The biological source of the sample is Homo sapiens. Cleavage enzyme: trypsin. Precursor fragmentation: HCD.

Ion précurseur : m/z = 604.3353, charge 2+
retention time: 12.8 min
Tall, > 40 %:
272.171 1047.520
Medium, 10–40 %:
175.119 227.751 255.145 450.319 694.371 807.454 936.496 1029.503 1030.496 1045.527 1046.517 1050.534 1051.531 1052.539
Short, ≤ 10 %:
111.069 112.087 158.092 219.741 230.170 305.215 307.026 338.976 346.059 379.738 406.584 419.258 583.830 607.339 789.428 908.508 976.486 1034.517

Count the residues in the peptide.
8 residues.

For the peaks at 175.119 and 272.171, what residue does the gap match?
The gap amounts to 97.052; the matching residue is proline (P) at residue mass 97.053.

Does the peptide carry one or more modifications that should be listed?
Yes, the peptide is modified: a TMTpro tag on the N-terminus.

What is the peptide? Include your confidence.
- [TMTpro]-NSTSIEPR (99%)

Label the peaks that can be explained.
[(175.119, "y1"), (272.171, "y2"), (419.258, "b1"), (607.339, "b3"), (694.371, "b4"), (807.454, "b5"), (936.496, "b6"), (158.092, "y1-17"), (255.145, "y2-17"), (908.508, "a6"), (112.087, "imm(R-17)"), (305.215, "tag ion")]

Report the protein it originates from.
Mitogen-activated protein kinase kinase kinase kinase 4 (MAP4K4, O95819), residues 655 to 662.

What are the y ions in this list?
y1 and y2.